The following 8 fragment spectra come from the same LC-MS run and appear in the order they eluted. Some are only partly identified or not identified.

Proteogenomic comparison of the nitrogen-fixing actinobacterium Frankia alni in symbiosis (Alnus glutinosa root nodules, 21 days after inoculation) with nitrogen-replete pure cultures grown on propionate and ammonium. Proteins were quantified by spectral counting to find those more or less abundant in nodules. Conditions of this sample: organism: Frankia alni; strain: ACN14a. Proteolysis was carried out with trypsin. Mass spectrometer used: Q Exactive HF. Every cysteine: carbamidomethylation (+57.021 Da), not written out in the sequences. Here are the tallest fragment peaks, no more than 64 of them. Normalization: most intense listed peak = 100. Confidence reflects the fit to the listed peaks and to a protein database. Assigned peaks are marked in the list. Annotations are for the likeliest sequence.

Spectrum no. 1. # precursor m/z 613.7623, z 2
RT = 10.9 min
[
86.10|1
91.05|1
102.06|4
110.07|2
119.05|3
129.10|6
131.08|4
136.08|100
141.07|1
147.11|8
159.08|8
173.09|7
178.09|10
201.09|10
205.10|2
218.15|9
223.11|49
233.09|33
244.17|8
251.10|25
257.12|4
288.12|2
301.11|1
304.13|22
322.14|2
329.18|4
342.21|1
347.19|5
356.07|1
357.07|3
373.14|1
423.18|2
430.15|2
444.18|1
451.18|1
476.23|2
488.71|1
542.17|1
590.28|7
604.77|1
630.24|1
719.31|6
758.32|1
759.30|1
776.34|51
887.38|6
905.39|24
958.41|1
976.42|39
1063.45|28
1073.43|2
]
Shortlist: none found

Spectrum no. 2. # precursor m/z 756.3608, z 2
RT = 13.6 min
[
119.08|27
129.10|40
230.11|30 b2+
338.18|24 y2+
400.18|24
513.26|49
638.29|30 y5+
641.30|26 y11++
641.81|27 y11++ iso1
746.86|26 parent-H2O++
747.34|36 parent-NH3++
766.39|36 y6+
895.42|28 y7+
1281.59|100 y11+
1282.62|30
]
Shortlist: {"TQSGELEKNGEYR selected as M+1": "strong"}
Chemical formula: C62H99N19O25

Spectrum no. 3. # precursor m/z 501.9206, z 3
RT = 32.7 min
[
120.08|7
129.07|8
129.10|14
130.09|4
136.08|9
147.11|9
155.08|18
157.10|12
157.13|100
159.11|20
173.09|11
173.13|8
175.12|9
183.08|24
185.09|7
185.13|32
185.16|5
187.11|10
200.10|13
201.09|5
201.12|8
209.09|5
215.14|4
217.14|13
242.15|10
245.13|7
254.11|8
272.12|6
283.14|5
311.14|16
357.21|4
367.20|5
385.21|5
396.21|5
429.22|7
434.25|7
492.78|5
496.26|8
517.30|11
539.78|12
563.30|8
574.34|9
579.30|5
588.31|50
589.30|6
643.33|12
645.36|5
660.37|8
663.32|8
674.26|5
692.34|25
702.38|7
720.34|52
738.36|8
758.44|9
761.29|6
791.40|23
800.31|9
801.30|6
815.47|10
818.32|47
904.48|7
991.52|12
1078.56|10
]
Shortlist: unidentified

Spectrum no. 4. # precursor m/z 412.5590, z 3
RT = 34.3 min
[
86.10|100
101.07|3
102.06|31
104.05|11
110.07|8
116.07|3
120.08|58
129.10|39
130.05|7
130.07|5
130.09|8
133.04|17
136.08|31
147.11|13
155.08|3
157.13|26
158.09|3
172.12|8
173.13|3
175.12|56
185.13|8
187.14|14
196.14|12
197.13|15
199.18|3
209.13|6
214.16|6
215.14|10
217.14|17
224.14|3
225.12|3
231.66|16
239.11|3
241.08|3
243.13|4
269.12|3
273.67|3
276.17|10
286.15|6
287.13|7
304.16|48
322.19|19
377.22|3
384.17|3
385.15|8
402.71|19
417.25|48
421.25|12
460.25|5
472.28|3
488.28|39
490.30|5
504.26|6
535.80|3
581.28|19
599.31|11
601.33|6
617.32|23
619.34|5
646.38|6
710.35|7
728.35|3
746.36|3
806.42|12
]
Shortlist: unassigned

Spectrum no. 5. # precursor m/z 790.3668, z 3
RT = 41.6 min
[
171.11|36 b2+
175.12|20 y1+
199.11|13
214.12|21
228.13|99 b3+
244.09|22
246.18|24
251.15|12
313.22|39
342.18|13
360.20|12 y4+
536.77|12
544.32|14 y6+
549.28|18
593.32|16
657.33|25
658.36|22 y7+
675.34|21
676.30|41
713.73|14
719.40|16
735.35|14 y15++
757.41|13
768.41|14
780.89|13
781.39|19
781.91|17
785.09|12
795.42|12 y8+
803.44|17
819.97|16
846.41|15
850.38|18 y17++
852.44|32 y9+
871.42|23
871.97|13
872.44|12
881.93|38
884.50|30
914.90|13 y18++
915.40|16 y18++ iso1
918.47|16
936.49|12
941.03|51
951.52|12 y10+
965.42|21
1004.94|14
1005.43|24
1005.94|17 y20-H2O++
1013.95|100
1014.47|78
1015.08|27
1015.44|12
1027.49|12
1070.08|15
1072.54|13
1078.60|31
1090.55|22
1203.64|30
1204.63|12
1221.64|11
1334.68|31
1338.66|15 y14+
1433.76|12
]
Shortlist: {"AVGLP(+15.99)SEDDMGNSEVGHNALGAGR": "strong"}
Chemical formula: C95H153N31O38S; Peptide ends: one end was not made by the enzyme

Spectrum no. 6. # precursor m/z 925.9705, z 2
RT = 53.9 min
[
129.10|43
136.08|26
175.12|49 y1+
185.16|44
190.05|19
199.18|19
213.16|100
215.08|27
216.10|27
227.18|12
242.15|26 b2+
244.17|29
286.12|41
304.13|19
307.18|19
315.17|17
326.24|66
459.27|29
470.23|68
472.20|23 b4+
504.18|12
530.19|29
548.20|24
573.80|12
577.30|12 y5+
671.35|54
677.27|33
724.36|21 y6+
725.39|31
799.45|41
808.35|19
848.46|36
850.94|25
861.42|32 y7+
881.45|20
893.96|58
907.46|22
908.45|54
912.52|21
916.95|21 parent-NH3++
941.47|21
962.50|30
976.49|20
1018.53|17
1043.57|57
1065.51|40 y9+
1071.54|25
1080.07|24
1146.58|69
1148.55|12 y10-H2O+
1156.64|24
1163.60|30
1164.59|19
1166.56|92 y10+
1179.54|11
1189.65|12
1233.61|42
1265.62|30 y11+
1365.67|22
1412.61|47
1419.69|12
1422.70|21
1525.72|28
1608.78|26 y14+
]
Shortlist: {"LQDDIVTGFHFSVSER selected as M+1": "strong"}
Chemical formula: C82H124N22O27

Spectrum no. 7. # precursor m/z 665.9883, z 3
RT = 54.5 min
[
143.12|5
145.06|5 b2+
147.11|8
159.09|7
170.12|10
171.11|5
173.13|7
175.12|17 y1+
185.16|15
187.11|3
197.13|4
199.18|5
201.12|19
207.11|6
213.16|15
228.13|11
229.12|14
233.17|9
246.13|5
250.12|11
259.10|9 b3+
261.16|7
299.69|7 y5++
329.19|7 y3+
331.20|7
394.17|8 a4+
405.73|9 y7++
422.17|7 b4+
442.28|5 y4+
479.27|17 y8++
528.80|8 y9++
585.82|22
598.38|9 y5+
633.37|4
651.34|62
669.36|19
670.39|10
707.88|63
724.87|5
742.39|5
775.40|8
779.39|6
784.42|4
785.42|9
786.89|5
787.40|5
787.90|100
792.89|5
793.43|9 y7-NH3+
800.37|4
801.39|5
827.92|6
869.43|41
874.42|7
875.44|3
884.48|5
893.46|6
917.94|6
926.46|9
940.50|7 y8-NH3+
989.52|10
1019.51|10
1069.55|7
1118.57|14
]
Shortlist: {"GSNYCHMSVFPDRIPGR selected as M+3": "strong"}
Chemical formula: C85H129N27O25S2

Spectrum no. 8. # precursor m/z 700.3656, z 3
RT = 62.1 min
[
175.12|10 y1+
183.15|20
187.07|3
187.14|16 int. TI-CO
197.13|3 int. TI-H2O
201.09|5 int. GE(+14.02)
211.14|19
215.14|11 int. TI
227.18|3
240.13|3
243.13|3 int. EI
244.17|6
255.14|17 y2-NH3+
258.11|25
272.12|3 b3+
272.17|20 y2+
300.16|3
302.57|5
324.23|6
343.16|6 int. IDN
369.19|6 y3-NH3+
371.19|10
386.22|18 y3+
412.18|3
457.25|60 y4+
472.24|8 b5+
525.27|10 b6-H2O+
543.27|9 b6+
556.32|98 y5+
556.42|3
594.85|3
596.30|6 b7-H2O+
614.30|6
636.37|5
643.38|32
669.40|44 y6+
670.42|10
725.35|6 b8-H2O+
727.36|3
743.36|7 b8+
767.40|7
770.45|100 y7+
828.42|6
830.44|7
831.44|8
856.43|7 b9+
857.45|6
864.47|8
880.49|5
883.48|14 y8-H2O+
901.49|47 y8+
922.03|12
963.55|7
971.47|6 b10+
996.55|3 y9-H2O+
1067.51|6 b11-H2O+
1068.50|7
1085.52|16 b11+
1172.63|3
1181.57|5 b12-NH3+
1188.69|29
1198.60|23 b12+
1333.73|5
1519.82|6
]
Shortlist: {"AGE(+14.02)LSAAEIDNLMTIVANPR": "very weak"}